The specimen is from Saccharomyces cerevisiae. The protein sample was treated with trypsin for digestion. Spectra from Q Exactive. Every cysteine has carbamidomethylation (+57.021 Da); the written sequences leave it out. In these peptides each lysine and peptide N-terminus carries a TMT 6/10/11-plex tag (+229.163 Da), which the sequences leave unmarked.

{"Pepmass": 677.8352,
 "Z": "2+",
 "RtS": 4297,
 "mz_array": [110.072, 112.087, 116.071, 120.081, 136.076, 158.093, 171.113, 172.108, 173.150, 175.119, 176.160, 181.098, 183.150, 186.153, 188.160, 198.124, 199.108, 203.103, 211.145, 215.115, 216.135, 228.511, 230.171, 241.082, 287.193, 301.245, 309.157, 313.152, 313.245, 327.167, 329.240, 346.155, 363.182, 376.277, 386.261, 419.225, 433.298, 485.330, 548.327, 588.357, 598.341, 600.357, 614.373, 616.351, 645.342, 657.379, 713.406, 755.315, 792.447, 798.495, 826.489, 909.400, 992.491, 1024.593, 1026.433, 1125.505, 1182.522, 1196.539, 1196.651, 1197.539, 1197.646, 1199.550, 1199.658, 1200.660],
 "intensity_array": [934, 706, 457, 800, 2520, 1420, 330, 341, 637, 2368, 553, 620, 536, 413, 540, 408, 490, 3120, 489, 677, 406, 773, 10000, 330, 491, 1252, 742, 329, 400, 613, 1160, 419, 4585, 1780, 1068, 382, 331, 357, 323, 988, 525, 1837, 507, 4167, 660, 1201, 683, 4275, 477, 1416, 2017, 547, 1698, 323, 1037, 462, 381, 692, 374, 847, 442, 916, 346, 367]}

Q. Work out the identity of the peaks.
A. y1 175.119, y3 363.182, y7 755.315, y10 1026.433, b1 329.240, b2 386.261, b3 485.330, b4 600.357, b5 657.379, b8 992.491, y1-NH3 158.093, y2-NH3 215.115, y3-NH3 346.155, a1 301.245, Imm-R-NH3 112.087, Imm-Y 136.076, whole tag 230.171

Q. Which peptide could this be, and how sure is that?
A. VGVDGYGDMGR
Reliability: almost certain

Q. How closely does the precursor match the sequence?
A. The calculated m/z is 677.8348, so the error is +0.6 ppm.